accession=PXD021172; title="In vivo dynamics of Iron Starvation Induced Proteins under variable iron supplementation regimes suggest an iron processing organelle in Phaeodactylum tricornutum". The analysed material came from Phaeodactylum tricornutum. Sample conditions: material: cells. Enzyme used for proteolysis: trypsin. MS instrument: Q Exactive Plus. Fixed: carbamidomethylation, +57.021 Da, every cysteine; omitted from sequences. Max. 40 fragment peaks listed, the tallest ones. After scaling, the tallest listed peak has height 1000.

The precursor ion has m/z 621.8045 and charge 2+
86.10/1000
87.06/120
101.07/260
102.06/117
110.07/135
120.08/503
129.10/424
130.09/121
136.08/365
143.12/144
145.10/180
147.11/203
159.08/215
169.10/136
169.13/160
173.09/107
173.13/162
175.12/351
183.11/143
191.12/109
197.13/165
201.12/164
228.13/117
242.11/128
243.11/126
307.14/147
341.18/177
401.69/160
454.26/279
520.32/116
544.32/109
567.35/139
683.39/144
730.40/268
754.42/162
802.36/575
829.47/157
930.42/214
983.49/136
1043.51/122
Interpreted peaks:
120.08: immonium F
136.08: immonium Y
159.08: b2
175.12: y1
242.11: b3-H2O
520.32: y4
683.39: y5
754.42: y6
983.49: y9
Assignment: TGTGGDAYFVVR
Confidence in the match: very likely, 90%
Modified residues: none
Theoretical neutral mass: 1241.6041 Da
Precursor mass error: -7.7 ppm
Share of listed intensity explained: 25%
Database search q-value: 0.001
Species: Phaeodactylum tricornutum
Measured neutral mass: 1241.594 Da